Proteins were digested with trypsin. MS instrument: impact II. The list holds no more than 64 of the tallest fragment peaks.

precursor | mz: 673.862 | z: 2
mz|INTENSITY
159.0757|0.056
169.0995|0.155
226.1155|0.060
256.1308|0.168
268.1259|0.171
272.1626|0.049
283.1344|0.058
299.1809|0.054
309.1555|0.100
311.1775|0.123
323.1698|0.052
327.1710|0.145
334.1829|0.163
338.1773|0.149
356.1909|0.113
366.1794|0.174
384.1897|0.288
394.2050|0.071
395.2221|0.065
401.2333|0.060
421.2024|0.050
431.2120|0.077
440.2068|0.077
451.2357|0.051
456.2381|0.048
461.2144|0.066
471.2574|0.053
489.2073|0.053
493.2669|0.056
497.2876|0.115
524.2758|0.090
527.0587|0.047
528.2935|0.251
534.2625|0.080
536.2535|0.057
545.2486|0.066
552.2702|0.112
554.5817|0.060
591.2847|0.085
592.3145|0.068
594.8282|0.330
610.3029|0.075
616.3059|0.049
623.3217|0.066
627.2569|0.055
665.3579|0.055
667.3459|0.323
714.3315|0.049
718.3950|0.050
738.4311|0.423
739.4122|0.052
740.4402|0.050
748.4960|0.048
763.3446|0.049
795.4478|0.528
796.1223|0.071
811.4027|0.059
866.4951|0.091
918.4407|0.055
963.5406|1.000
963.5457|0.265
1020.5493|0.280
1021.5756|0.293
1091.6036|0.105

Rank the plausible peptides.
TGPAGPAGPIGPAGAR
Probability: 0.99

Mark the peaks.
963.5406 y11+, 795.4478 y9+, 738.4311 y8+, 594.8282 y14++, 384.1897 b5+, 1020.5493 y12+, 528.2935 y6+, 366.1794 b5-H2O+, 256.1308 b3+, 169.0995 internal PA, 327.1710 b4+, 552.2702 b7+, 1091.6036 y13+, 309.1555 b4-H2O+, 866.4951 y10+, 591.2847 b8-H2O+, 534.2625 b7-H2O+, 159.0757 b2+, 665.3579 prec-NH3++, 451.2357 internal PAGPAG

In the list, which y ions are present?
y6, y8, y9, y10, y11, y12, y13 and y14.

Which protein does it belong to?
Collagen alpha-1(I) chain (Col1a1, P11087), residues 1058 to 1073.

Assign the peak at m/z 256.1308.
mz=256.1308; ion=b3+; description=the first 3 residues (TGP), charge 1+

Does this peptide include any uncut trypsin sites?
None.